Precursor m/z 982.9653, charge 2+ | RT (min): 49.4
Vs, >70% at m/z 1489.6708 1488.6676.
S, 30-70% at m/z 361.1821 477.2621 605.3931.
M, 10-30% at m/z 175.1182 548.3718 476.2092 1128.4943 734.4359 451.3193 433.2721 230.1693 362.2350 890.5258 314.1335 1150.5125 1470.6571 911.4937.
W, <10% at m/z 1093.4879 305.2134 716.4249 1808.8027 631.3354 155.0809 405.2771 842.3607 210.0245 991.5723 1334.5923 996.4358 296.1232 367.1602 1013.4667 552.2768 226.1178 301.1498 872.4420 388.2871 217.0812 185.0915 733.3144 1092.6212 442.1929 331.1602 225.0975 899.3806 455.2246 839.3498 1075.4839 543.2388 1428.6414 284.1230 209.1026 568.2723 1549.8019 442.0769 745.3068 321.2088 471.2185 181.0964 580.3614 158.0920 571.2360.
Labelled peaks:
175.1182,y1
361.1821,y3
476.2092,y4
745.3068,y7
842.3607,y8
899.3806,y9
996.4358,y10
1093.4879,y11
1150.5125,y12
1334.5923,y14
1488.6676,y16
362.2350,b1
477.2621,b2
631.3354,b4
872.4420,b7
158.0920,y1-NH3
1075.4839,y11-H2O
1470.6571,y16-H2O
367.1602,int(DPGP)
305.2134,tag ion
1489.6708,y16+i
Proposed peptide: [TMTpro]-GDPGPSGPPGPPGDDGER
Probability correct: 99%
Next best: none close
PTMs: a TMTpro tag on the N-terminus
Elemental formula: C76[13C]7H126N22[15N]2O31
Explained intensity: 54%
Backbone bonds with an ion: 12 of 17
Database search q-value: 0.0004
Protein: Collagen alpha-1(V) chain (COL5A1, P20908)
Order not fixed by the main ion series: P3-G4, P5-S6, P12-D14, G16-E17

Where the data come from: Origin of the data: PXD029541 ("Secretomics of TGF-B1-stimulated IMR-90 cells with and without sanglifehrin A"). The biological source of the sample is Homo sapiens. Experimental condition: strain: IMR-90; material: lung fibroblast culture supernatant (secretome); method: TMT multiplexed, Orbitrap Fusion Lumos; extract: tryptic peptides. Cleaved with trypsin.